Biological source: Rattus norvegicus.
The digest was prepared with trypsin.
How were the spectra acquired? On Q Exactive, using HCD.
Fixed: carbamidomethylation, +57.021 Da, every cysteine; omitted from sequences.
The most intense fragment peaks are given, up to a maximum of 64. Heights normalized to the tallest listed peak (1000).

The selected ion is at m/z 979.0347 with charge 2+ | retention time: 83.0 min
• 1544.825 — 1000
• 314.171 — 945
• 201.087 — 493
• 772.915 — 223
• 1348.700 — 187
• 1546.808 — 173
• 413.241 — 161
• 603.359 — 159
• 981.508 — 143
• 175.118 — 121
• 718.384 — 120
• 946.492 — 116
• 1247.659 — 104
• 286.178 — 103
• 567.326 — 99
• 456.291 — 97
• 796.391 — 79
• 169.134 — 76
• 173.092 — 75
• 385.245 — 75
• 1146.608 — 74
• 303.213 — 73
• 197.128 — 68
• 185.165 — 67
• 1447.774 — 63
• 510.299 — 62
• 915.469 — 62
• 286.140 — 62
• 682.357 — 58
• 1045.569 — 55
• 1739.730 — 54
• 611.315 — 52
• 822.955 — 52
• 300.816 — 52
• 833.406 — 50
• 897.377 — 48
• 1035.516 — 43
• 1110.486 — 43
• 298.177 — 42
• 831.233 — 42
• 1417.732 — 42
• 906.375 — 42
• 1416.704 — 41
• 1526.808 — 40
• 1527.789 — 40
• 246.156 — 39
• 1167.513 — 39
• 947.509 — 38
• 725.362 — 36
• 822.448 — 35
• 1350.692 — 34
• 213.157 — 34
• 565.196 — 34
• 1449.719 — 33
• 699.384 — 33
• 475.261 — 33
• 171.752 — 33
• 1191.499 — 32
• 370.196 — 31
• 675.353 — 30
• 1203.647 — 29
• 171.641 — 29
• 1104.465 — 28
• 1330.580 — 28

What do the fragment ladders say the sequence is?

The precursor ion (m/z 979.0347, charge 2+) has a neutral mass of 1956.055 Da.

y series (read from the C-terminus; start 19.018, water plus a proton):
y2 303.213: +284.195 = a gap that could be K + R
y4 475.261: +172.048 = a gap that could be D + G
y5 603.359: +128.098 = K
y6 718.384: +115.025 = D
y7 833.406: +115.022 = D
y8 946.492: +113.086 = L/I
y9 1045.569: +99.077 = V
y10 1146.608: +101.039 = T
y11 1247.659: +101.051 = T
y12 1348.700: +101.041 = T
y13 1447.774: +99.074 = V
y14 1544.825: +97.051 = P
End of the y ladder to MH+: 412.24 = a stretch that the mass alone does not identify

The b series goes from the N-terminus, and its starting value is a proton (1.007):
b2 201.087: +200.080 = a gap that could be A + E
b3 314.171: +113.084 = L/I
b4 413.241: +99.070 = V

Combined: {200.080}LVPVTTTVLDDK{172.048}{284.195}. These steps give only the mass of each gap. L is written for L/I.

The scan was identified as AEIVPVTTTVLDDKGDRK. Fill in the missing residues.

AE accounts for the 200.080 gap (calc. 200.080).
GD accounts for the 172.048 gap (calc. 172.048).
RK accounts for the 284.195 gap (calc. 284.196).
Calculated mass 1956.053 Da; observed 1956.055 Da.

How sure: confident
Fragment assignments:
* 169.134 = VP-CO internal
* 173.092 = a(2)
* 197.128 = VP internal
* 201.087 = b(2)
* 286.178 = a(3)
* 298.177 = PVT internal
* 303.213 = y(2)
* 314.171 = b(3)
* 385.245 = a(4)
* 413.241 = b(4)
* 475.261 = y(4)
* 603.359 = y(5)
* 718.384 = y(6)
* 772.915 = y(14)++
* 822.448 = y(15)++
* 822.955 = y(15)++ isotope
* 833.406 = y(7)
* 946.492 = y(8)
* 1045.569 = y(9)
* 1146.608 = y(10)
* 1247.659 = y(11)
* 1348.700 = y(12)
* 1447.774 = y(13)
* 1526.808 = y(14)-H2O
* 1527.789 = y(14)-NH3
* 1544.825 = y(14)